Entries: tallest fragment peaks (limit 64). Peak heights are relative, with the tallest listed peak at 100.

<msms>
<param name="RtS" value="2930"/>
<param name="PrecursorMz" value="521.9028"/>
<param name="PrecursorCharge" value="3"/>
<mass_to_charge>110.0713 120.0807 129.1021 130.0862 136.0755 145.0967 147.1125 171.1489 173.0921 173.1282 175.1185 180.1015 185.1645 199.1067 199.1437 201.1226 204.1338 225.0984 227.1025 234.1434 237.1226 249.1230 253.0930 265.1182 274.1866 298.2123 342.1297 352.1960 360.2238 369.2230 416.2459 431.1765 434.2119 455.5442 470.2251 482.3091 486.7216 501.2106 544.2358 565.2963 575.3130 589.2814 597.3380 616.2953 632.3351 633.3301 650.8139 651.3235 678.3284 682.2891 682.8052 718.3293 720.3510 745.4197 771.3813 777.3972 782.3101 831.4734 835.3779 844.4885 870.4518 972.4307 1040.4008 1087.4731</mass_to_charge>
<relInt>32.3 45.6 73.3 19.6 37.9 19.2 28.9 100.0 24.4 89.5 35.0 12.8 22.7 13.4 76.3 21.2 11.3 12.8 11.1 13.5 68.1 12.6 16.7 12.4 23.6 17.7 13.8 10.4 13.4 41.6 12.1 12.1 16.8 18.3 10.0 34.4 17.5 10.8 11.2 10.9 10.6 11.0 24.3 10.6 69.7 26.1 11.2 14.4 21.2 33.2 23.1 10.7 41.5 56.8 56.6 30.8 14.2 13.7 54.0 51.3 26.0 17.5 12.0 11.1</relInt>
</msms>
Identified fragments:
ion	m/z
y1	175.1185
y2	274.1866
y6	720.3510
y7	835.3779
y8	972.4307
y8^2+	486.7216
y9	1087.4731
y9^2+	544.2358
y11^2+	682.2891
b2	201.1226
y5-NH3	616.2953
a2	173.1282
imm(H)	110.0713
imm(F)	120.0807
Suggested sequence: TVFEDHDSTEEVR (prob. 99%)
Elemental formula: C65H98N18O27 | Mass error: +1.1 ppm | Bond coverage: 7 of 12 | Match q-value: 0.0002 | Protein: ARHGAP29_45 (MEDL_67309, A0A8S3VDJ3) | Residues: 86-98 | Organism: Mytilus edulis | Order taken from the database: T1-V2, F3-E4, S8-E11

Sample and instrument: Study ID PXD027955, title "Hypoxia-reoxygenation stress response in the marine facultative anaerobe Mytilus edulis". Sample organism: Mytilus edulis. The sample: material: digestive gland mitochondria; extract: phosphoprotein enrichment; treatment: hypoxia-reoxygenation (10 min anoxia, 15 min reoxygenation). Digestion enzyme: trypsin. Instrument for these spectra: Q Exactive.